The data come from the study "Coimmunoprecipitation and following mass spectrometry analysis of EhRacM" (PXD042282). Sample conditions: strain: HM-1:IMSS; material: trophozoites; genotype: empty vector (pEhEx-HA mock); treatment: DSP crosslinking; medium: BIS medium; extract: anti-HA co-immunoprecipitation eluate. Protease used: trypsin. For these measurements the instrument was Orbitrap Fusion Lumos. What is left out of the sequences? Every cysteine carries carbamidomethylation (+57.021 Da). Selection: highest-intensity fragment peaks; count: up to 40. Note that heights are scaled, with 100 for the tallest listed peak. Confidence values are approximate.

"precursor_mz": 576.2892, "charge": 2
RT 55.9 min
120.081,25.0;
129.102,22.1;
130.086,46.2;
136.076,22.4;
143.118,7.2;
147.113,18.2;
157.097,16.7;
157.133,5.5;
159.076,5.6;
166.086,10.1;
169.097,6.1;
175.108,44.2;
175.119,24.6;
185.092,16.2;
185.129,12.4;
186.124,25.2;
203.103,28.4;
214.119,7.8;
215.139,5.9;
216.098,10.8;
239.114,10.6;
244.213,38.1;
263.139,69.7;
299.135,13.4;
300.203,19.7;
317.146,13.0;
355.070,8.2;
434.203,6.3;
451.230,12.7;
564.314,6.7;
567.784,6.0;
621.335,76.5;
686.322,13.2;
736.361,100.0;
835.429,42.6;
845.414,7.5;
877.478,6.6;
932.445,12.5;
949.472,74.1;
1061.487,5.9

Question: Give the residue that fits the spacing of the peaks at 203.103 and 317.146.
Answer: Difference 114.043, in line with asparagine (N) (residue mass 114.043).

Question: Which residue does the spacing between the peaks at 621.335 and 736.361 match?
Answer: The observed gap, 115.026, agrees with the residue mass of aspartate (D), 115.027.

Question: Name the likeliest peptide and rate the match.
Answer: TTNVDGLFER
Est. probability: 0.99

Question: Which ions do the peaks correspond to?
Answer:
120.081 → imm. F
175.108 → a2
175.119 → y1
185.092 → b2-H2O
186.124 → internal-NV-CO
203.103 → b2
214.119 → internal-NV
216.098 → internal-TN
299.135 → b3-H2O
317.146 → b3
434.203 → y3-NH3
451.230 → y3
564.314 → y4
621.335 → y5
736.361 → y6
835.429 → y7
932.445 → y8-NH3
949.472 → y8

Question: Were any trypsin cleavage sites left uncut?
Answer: Zero missed sites.

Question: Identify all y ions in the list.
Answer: y1, y3, y4, y5, y6, y7 and y8.